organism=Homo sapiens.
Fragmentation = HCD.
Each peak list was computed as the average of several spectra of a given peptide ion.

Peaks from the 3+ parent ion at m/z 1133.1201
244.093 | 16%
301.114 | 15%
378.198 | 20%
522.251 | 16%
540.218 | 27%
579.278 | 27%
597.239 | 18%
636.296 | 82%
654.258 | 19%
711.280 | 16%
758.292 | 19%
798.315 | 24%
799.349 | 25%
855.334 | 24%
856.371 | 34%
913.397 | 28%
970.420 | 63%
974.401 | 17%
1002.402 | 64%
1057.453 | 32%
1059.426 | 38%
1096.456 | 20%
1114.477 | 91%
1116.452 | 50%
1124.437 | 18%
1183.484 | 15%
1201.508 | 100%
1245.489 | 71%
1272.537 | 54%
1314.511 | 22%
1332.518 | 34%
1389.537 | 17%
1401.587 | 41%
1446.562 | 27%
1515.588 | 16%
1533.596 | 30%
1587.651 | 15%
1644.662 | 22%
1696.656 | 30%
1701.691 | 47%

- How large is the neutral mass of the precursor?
  The expression (m/z − 1.00728) × 3 evaluates to 3396.338 Da.

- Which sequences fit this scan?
  * GGSGGSHGGGSGFGGESGGSYGGGEEASGSGGGYGGGSGKSS 0.99

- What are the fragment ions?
  1201.508 y15, 1114.477 y14, 636.296 y8, 1245.489 b16, 1002.402 b13, 970.420 y12, 1272.537 y16, 1116.452 b15, 1701.691 y21, 1401.587 y17, 1059.426 b14, 1332.518 b17, 856.371 y10, 1057.453 y13, 1696.656 b21, 1533.596 b20, 913.397 y11, 579.278 y7, 1446.562 b19, 540.218 b7, 798.315 b11, 855.334 b12, 1314.511 b17-H2O, 1644.662 y20, 1096.456 y14-H2O, 378.198 y4, 654.258 b9, 758.292 b20-H2O²⁺, 597.239 b8, 1389.537 b18, 974.401 a13, 244.093 internal GGE, 522.251 y6, 1515.588 b20-H2O, 711.280 b10, 1587.651 y19, 301.114 internal GGGE

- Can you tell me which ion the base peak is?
  m/z 1201.508, ion y15, the last 15 residues (SGSGGGYGGGSGKSS), charge 1+.

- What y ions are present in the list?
  y4, y6, y7, y8, y10, y11, y12, y13, y14, y15, y16, y17, y19, y20 and y21.